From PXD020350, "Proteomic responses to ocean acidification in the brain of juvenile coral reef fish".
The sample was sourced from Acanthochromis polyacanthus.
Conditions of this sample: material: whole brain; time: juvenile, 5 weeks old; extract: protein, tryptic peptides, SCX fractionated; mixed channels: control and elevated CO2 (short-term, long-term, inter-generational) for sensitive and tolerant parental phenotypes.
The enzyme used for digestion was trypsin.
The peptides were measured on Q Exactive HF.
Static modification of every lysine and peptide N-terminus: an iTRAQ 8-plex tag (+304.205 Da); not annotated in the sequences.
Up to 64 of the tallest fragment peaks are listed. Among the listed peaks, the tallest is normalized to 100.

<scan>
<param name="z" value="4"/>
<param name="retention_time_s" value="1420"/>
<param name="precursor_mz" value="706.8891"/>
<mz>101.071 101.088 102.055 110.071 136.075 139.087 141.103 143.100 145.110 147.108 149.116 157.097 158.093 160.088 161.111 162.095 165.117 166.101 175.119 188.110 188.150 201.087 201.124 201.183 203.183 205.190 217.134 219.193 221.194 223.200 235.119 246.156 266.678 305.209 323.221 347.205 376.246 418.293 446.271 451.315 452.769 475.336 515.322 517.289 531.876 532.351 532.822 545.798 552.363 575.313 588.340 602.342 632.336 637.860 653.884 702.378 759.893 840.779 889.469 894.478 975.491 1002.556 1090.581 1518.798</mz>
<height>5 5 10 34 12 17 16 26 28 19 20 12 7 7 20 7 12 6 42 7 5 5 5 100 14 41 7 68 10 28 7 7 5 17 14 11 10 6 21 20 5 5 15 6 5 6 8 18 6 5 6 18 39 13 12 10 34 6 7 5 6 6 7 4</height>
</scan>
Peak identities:
175.12 → y1
632.34 → y6
759.89 → b11^2
446.27 → y4
545.80 → b7^2
602.34 → b8^2
305.21 → tag ion
515.32 → b2-NH3
637.86 → b9^2
653.88 → y9^2
347.21 → y3
376.25 → b1
702.38 → b10^2
102.06 → Imm-E
532.82 → y7^2
1090.58 → b7
246.16 → y2
158.09 → y1-NH3
532.35 → b2
517.29 → b6^2
588.34 → y8-H2O^2
452.77 → b5^2
575.31 → y5
266.68 → b2^2
101.07 → Imm-Q
1518.80 → b11
Leading candidate: ARPFQEGLAEDIEKGEVTAR (0.99)
Elemental formula: C109[13C]14H202N34[15N]2O39
Theoretical neutral mass: 2823.5340 Da
Cleavages seen: 16 of 19
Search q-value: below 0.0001
Protein: Eukaryotic translation elongation factor 2 (A0A3Q1G5K9)
Location: 606-625
Order not shown by the fragments: P3-Q5, I12-E13